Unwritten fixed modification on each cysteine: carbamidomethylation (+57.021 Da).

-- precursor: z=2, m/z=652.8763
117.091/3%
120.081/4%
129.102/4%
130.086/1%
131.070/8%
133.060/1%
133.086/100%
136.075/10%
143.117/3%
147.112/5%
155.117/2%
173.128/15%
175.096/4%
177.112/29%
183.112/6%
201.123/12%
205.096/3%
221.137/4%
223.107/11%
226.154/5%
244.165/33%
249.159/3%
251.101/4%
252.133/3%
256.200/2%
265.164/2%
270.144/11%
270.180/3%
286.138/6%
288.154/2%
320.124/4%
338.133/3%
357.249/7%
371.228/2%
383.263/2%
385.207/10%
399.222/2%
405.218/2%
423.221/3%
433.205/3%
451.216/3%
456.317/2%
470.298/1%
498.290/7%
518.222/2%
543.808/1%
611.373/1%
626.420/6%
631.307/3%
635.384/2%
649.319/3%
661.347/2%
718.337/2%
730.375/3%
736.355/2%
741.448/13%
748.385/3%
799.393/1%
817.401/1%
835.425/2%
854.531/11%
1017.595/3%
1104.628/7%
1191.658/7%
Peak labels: 244.165 [y2], 173.128 [a2], 741.448 [y7], 201.123 [b2], 270.144 [b3-H2O], 854.531 [y8], 385.207 [internal DGLV], 136.075 [imm. Y], 1191.658 [y11], 357.249 [y3], 1104.628 [y10], 626.420 [y6], 286.138 [internal IDG], 183.112 [b2-H2O], 226.154 [y2-H2O], 147.112 [y1], 129.102 [y1-H2O], 320.124 [internal SSY-H2O], 1017.595 [y9], 423.221 [a4], 338.133 [internal SSY], 270.180 [internal GLV], 451.216 [b4], 433.205 [b4-H2O], 736.355 [b7], 456.317 [y4], 718.337 [b7-H2O], 399.222 [internal IDGL], 288.154 [b3], 371.228 [y7++], 383.263 [internal GLVI], 130.086 [y1-NH3], 543.808 [y10-H2O++]
ID: ISSYIDGLVIPK 99%
Formula: C61H101N13O18 | Calculated mass: 1303.7388 Da | Bond coverage: 11 of 11 | Protein: Citrate lyase subunit beta-like protein (clybl, Q54Q74) | Protein positions: 134-145 | Species: Dictyostelium discoideum | Residues the ladder does not order: none

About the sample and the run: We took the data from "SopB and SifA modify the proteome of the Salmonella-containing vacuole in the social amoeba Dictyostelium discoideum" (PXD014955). Organisms in this study: Dictyostelium discoideum and Salmonella enterica subsp. enterica serovar Typhimurium str. 14028S. Sample details: fraction: gel slice 7. Enzymatic digestion was performed using trypsin. Acquisition details: instrument Q Exactive, fragmentation HCD.